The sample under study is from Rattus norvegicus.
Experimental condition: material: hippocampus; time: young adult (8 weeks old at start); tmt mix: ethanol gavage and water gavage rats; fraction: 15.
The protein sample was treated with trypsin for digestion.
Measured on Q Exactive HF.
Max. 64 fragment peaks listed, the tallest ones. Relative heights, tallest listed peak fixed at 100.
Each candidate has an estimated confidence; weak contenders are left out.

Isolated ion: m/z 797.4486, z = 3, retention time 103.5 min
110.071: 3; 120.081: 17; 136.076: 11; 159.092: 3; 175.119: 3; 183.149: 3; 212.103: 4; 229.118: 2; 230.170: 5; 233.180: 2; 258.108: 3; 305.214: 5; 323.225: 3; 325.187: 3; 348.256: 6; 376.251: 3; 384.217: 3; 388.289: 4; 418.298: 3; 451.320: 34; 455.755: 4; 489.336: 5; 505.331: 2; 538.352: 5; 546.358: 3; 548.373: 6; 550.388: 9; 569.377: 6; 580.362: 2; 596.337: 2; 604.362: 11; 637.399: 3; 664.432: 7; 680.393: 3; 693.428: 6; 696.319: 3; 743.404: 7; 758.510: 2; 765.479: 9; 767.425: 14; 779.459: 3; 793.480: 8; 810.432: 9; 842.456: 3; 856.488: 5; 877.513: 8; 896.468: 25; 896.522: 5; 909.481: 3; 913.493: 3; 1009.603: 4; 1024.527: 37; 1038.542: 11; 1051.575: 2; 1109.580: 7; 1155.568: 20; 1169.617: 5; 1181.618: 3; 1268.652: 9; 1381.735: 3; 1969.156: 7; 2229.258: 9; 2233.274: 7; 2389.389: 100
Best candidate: [TMTpro]-AIDYEQMLLLMTNVK[TMTpro]
Match confidence: near certain, 99%
Calculated mass: 2389.3246 Da | Error: -0.3 ppm | Intensity explained: 42% | Measured neutral mass: 2389.324 Da | Residues the ladder does not order: none
Peak identities:
110.071: 3 unknown; 120.081: 17 unknown; 136.076: 11 imm(Y); 159.092: 3 unknown; 175.119: 3 unknown; 183.149: 3 unknown; 212.103: 4 unknown; 229.118: 2 internal ID; 230.170: 5 unknown; 233.180: 2 unknown; 258.108: 3 internal EQ; 305.214: 5 tag ion; 323.225: 3 unknown; 325.187: 3 unknown; 348.256: 6 a1; 376.251: 3 b1; 384.217: 3 unknown; 388.289: 4 unknown; 418.298: 3 unknown; 451.320: 34 y1; 455.755: 4 unknown; 489.336: 5 b2; 505.331: 2 unknown; 538.352: 5 unknown; 546.358: 3 unknown; 548.373: 6 unknown; 550.388: 9 y2; 569.377: 6 unknown; 580.362: 2 unknown; 596.337: 2 unknown; 604.362: 11 b3; 637.399: 3 unknown; 664.432: 7 y3; 680.393: 3 unknown; 693.428: 6 unknown; 696.319: 3 unknown; 743.404: 7 unknown; 758.510: 2 unknown; 765.479: 9 y4; 767.425: 14 b4; 779.459: 3 unknown; 793.480: 8 unknown; 810.432: 9 unknown; 842.456: 3 unknown; 856.488: 5 unknown; 877.513: 8 unknown; 896.468: 25 b5; 896.522: 5 y5; 909.481: 3 unknown; 913.493: 3 unknown; 1009.603: 4 y6; 1024.527: 37 b6; 1038.542: 11 unknown; 1051.575: 2 unknown; 1109.580: 7 unknown; 1155.568: 20 b7; 1169.617: 5 unknown; 1181.618: 3 unknown; 1268.652: 9 b8; 1381.735: 3 b9; 1969.156: 7 unknown; 2229.258: 9 unknown; 2233.274: 7 unknown; 2389.389: 100 unknown